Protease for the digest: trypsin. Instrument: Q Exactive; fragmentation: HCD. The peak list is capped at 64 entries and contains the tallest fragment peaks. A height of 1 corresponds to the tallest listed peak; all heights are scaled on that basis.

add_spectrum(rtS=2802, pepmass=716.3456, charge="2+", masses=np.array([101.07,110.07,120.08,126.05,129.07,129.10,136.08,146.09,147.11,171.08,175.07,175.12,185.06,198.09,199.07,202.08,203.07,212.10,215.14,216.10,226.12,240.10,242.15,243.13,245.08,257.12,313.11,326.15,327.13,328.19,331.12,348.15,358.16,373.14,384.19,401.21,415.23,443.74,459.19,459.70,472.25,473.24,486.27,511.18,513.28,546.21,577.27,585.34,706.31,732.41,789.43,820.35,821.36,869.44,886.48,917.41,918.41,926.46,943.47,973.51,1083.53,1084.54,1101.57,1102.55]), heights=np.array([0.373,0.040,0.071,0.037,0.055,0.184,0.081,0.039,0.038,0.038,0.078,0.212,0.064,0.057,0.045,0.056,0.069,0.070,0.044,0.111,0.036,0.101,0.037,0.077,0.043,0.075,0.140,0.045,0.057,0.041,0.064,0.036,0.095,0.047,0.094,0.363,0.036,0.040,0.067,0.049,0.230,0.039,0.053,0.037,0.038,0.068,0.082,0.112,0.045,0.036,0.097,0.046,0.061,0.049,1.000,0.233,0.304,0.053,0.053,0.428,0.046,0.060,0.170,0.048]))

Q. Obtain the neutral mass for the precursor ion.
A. 1430.677 Da, calculated as (m/z − 1.00728) × 2.

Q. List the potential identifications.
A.
* DSQQSPGFLAPER | 0.99

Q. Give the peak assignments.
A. 101.07 = Imm-Q; 120.08 = Imm-F; 175.07 = a2; 175.12 = y1; 185.06 = b2-18; 198.09 = int(SQ-18); 203.07 = b2; 216.10 = int(SQ); 257.12 = int(QQ); 313.11 = b3-18; 331.12 = b3; 384.19 = y3-17; 401.21 = y3; 415.23 = int(PGFL); 443.74 = y8^2; 472.25 = y4; 486.27 = int(PGFLA); 546.21 = b5; 585.34 = y5; 732.41 = y6; 789.43 = y7; 886.48 = y8; 973.51 = y9; 1084.54 = y10-17; 1101.57 = y10

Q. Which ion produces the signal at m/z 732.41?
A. The ion y6 accounts for m/z 732.41: the last 6 residues (FLAPER), charge 1+.

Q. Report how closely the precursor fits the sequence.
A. The error is -1.6 ppm relative to the theoretical m/z of 716.3468.

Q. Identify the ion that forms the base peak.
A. m/z 886.48 represents y8, namely the last 8 residues (PGFLAPER), charge 1+.